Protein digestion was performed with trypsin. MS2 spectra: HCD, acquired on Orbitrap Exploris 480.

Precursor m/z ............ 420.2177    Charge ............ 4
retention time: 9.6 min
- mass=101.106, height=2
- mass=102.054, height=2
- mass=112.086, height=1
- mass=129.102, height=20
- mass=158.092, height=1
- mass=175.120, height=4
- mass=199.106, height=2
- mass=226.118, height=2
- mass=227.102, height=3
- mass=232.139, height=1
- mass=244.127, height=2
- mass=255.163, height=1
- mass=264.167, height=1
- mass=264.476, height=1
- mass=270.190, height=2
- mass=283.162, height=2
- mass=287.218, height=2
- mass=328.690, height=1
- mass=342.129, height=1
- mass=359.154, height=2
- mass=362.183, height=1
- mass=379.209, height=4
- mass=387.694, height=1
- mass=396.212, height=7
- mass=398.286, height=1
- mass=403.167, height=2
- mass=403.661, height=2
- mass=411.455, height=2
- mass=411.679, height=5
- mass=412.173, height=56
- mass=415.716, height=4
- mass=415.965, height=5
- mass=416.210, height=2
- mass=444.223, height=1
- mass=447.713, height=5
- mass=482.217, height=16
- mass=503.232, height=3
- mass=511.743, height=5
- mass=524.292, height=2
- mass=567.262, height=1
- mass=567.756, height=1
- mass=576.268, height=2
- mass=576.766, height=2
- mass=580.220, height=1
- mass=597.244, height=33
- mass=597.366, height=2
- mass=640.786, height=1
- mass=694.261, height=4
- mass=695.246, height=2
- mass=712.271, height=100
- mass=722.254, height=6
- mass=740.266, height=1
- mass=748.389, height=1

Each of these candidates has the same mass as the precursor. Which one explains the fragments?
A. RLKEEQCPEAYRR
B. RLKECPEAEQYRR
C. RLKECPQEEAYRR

Candidate A, RLKEEQCPEAYRR. Matched b and y ions per candidate: 13 for A, 6 for B and 7 for C.

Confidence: very high, 99%
Assignments:
396.21: y6²⁺
511.74: y8²⁺
415.97: parent-NH3⁴⁺
447.71: y7²⁺
415.72: parent-H2O⁴⁺
175.12: y1
503.23: y8-NH3²⁺
576.77: y9²⁺ iso1
576.27: y9²⁺
102.05: immonium E
101.11: immonium K
283.16: y4²⁺
270.19: b2
640.79: y10²⁺
264.17: b4²⁺
255.16: b4-H2O²⁺
567.26: y9-H2O²⁺
328.69: b5²⁺
264.48: y6³⁺
112.09: immonium R-NH3
444.22: b7²⁺
398.29: b3
158.09: y1-NH3
387.69: y6-NH3²⁺
567.76: y9-NH3²⁺
Likely also present: KDDCFGR (2+), giving y2 232.14, b2 244.13, b3 359.15, y3 379.21, y4 482.22, y5 597.24, y6 712.27